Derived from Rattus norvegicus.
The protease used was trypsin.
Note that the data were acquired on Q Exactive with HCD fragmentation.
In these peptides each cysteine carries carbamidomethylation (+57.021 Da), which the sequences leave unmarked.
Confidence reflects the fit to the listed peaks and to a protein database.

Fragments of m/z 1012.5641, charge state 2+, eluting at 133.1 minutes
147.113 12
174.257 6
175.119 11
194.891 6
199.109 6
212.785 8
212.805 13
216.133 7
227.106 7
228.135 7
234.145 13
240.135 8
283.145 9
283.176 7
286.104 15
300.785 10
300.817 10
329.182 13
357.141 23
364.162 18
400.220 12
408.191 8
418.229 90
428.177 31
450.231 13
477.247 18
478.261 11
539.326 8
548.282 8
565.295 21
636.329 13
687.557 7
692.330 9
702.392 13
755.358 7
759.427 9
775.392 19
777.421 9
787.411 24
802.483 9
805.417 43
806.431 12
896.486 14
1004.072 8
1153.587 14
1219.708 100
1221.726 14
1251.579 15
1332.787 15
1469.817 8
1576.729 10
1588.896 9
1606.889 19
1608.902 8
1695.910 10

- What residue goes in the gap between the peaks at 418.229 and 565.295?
  Subtraction gives 147.066, which matches the residue mass of phenylalanine (F) (147.068).

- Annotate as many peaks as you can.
  - y1 +K, 147.113
- y2 +S, 234.145
- y4 +PS, 418.229
- y5 +F, 565.295
- y6 +A, 636.329
- y8 +FI, 896.486
- y11 +PLL, 1219.708
- y12 +I, 1332.787
- b3 +EKA, 329.182
- b6 +PEH, 692.330
- b7 +I, 805.417
- b14, 1606.889
- y2-H2O, 216.133
- y4-H2O, 400.220
- b2-H2O, 240.135
- b7-H2O, 787.411
- b14-H2O, 1588.896
- a7, 777.421
- internal-PEH, 364.162
- internal-PEHI, 477.247

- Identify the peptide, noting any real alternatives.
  {"EKAPEHIPLLFIAFPSSK": 0.99}

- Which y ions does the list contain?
  y1, y2, y4, y5, y6, y8, y11 and y12.

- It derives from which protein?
  All-trans-retinol 13,14-reductase (Retsat, A0ABK0LTG2), residues 428 to 445.

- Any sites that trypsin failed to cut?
  1, namely after K2.